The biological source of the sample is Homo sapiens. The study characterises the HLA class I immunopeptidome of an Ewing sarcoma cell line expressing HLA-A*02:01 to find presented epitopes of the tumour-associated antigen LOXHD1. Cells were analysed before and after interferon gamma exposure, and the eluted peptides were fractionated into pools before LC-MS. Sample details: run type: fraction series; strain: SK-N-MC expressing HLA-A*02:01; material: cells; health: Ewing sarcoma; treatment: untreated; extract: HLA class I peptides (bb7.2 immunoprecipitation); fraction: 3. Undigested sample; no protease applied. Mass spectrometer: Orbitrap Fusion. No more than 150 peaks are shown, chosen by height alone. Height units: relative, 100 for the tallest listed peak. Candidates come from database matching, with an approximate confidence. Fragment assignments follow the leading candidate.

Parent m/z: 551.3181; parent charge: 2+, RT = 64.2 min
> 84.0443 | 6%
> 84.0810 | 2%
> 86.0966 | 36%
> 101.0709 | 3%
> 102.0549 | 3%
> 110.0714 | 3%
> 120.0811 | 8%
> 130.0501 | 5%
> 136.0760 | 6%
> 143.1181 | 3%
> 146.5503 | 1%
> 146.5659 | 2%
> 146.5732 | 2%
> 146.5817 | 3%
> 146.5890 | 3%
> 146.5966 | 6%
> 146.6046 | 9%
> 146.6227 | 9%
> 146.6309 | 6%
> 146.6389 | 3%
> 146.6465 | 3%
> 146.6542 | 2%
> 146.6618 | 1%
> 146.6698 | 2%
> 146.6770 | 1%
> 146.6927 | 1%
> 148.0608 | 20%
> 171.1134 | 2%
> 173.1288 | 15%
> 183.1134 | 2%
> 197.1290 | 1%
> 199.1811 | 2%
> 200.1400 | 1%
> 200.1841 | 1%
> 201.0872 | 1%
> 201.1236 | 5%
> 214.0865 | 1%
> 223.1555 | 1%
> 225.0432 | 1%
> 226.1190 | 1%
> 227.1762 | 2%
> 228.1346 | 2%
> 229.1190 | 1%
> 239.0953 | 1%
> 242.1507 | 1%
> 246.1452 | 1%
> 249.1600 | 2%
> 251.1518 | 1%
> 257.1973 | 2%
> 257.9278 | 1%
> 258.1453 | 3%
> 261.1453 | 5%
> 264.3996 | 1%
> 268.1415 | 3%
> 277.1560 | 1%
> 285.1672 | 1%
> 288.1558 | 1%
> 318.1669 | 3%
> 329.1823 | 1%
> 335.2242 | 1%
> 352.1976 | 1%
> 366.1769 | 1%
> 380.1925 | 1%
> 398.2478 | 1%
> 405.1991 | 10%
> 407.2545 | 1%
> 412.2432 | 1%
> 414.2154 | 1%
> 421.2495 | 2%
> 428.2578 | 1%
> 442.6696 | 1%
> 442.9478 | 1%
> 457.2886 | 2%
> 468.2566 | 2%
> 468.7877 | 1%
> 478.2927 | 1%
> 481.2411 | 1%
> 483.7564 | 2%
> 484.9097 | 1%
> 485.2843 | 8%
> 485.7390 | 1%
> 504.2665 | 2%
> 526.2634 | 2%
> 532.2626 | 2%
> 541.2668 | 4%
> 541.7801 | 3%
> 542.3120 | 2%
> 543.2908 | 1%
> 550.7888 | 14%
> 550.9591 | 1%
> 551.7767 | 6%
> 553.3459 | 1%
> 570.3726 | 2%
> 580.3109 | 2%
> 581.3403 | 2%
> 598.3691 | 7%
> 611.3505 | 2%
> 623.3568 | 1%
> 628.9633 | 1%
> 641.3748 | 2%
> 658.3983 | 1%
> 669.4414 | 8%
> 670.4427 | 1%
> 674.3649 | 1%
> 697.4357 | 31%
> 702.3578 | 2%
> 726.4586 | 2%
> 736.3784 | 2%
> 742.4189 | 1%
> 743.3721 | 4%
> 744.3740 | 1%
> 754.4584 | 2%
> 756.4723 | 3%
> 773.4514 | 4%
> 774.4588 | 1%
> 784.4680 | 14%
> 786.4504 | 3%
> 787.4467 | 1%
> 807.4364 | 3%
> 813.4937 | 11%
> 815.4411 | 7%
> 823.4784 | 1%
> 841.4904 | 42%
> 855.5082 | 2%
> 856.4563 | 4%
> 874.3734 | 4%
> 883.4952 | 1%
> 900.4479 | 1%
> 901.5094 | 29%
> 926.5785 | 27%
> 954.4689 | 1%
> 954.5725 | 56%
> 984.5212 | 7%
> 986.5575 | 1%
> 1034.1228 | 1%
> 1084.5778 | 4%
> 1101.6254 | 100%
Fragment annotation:
| m/z | ion |
|---|---|
| 148.0608 | y1 +E |
| 261.1453 | y2 +L |
| 318.1669 | y3 +G |
| 405.1991 | y4 +S |
| 504.2665 | y5 +V |
| 773.4514 | y7 +RL |
| 901.5094 | y8 +Q |
| 201.1236 | b2 +SI |
| 329.1823 | b3 +Q |
| 485.2843 | b4 +R |
| 598.3691 | b5 +L |
| 697.4357 | b6 +V |
| 784.4680 | b7 +S |
| 841.4904 | b8 +G |
| 421.2495 | b8 2+ |
| 954.5725 | b9 +L |
| 130.0501 | y1-H2O |
| 883.4952 | y8-H2O |
| 183.1134 | b2-H2O |
| 468.2566 | b4-NH3 |
| 581.3403 | b5-NH3 |
| 823.4784 | b8-H2O |
| 412.2432 | b8-H2O 2+ |
| 468.7877 | b9-H2O 2+ |
| 173.1288 | a2 |
| 457.2886 | a4 |
| 570.3726 | a5 |
| 669.4414 | a6 |
| 756.4723 | a7 |
| 813.4937 | a8 |
| 926.5785 | a9 |
| 542.3120 | parent-H2O 2+ |
| 1101.6254 | parent |
| 143.1181 | int GL-CO |
| 171.1134 | int GL |
| 242.1507 | int IQ |
| 258.1453 | int SGL |
| 285.1672 | int QR |
| 84.0443 | imm(E-H2O) |
| 86.0966 | imm(L/I) |
| 101.0709 | imm(Q) |
| 102.0549 | imm(E) |
| 670.4427 | a6 isotope |
| 774.4588 | y7 isotope |
Best match: SIQRLVSGLE (prob. 0.99)
Elemental formula: C47H84N14O16
Calculated mass: 1100.6190 Da
Explained intensity: 70%
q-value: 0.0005
Precursor neutral mass: 1100.622 Da